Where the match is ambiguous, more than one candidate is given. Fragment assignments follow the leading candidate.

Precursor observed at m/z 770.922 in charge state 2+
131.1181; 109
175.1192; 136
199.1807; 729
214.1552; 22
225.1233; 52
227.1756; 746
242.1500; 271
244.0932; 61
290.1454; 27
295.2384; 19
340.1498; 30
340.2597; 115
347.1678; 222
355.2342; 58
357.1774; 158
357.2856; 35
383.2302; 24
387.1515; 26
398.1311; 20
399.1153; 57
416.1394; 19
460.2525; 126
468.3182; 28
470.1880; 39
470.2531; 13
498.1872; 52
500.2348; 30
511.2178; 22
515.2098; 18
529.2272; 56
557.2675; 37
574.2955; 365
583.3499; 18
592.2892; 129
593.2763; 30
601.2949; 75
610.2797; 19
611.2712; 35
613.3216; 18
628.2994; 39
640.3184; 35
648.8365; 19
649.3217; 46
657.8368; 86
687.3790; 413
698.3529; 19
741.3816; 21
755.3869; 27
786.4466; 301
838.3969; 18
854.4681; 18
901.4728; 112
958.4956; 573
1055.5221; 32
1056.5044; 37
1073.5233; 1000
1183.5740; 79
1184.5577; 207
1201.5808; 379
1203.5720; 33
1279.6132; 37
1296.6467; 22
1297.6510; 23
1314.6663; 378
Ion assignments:
y1: 175.1192
y2: 290.1454
y3: 347.1678
y4: 460.2525
y5: 574.2955
y6: 687.3790
y7: 786.4466
y8: 901.4728
y9: 958.4956
y10: 1073.5233
y11: 1201.5808
y11 2+: 601.2949
y12: 1314.6663
y12 2+: 657.8368
b2: 227.1756
b3: 340.2597
b4: 468.3182
b5: 583.3499
b7: 755.3869
b8: 854.4681
y5-NH3: 557.2675
y10-H2O: 1055.5221
y10-NH3: 1056.5044
y11-H2O: 1183.5740
y11-NH3: 1184.5577
y11-H2O 2+: 592.2892
y12-H2O: 1296.6467
y12-NH3: 1297.6510
y12-H2O 2+: 648.8365
y12-NH3 2+: 649.3217
a2: 199.1807
int LQ-CO: 214.1552
int LQ: 242.1500
int QD: 244.0932
int ILQ: 355.2342
int LQD: 357.1774
int DGDV: 387.1515
int QDGD: 416.1394
Peptide matches: {"LILQDGDVINLGDR": "almost certain, 99%"}
Modified residues: none; Chemical formula: C66H113N19O23; Matched intensity: 89%; Cleavages seen: 12 of 13; Source protein: Acyl-coenzyme A thioesterase MBLAC2 (MBLAC2, Q68D91); Location: 147-160; Measured neutral mass: 1539.829 Da; Order not shown by the fragments: none

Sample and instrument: The biological material was derived from Homo sapiens. Dissociation method: HCD.